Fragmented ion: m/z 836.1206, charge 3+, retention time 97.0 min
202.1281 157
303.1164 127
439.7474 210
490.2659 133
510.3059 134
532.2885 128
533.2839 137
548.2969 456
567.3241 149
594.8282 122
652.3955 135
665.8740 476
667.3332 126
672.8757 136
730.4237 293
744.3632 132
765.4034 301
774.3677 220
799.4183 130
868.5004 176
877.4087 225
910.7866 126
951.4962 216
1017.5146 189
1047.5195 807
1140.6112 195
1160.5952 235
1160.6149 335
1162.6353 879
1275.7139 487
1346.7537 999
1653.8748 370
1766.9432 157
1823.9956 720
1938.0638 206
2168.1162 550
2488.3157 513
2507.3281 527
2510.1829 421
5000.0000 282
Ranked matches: {"GRPSPAQALANVIALGLDDVAAC[Carbamidomethyl]VK": 0.90}
Modifications: carbamidomethylation on C23; Bond coverage: 9 of 24; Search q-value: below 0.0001; Precursor neutral mass: 2505.340 Da; Residues the ladder does not order: G1-A8, A10-N11, G16-L17, D18-V20, A21-K25
Explained peaks: [(439.7474, "b9^2+"), (532.2885, "b11^2+"), (548.2969, "y5"), (672.8757, "y13^2+"), (730.4237, "b15^2+"), (744.3632, "y7-H2O"), (765.4034, "b8"), (877.4087, "y8"), (1047.5195, "y10"), (1160.5952, "y11"), (1162.6353, "b12"), (1275.7139, "b13"), (1346.7537, "b14")]

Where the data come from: Sample source (organism): Adineta vaga. Recorded for this sample: material: whole animal soluble protein extract. Proteolytic enzyme: trypsin. The instrument used was timsTOF Pro.